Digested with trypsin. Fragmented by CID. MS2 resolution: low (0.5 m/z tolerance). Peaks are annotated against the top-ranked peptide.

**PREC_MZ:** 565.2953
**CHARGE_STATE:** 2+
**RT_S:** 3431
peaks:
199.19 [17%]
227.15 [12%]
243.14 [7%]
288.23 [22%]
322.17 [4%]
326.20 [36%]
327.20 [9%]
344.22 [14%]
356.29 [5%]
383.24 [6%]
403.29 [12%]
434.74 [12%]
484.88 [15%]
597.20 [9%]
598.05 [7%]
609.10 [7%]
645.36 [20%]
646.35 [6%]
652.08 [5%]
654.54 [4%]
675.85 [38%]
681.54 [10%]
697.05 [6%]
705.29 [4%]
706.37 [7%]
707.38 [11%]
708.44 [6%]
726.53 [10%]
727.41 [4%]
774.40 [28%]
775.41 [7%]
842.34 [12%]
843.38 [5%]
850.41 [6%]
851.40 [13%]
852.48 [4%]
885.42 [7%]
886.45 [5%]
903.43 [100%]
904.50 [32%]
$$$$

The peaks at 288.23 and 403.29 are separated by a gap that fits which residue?
Taking the difference yields 115.06, in agreement with aspartate (D), residue mass 115.03.

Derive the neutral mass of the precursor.
1128.576 Da, obtained as 2 × (m/z − 1.00728).

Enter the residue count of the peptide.
The peptide is 9 residues long.

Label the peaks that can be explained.
- 199.19: a2
- 227.15: b2
- 288.23: y2
- 356.29: b3
- 403.29: y3
- 645.36: y5
- 646.35: y5 13C
- 727.41: b6
- 774.40: y6
- 775.41: y6 13C
- 842.34: b7
- 843.38: b7 13C
- 885.42: y7-H2O
- 903.43: y7
- 904.50: y7 13C

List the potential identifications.
LIEENQDLR
How sure: almost certain, 99%
Alternatives: none

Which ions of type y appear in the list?
y2, y3, y5, y6 and y7.

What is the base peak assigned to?
At m/z 903.43: y7, corresponding to the last 7 residues (EENQDLR), charge 1+.

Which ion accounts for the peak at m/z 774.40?
m/z 774.40 corresponds to y6, i.e. the last 6 residues (ENQDLR), charge 1+.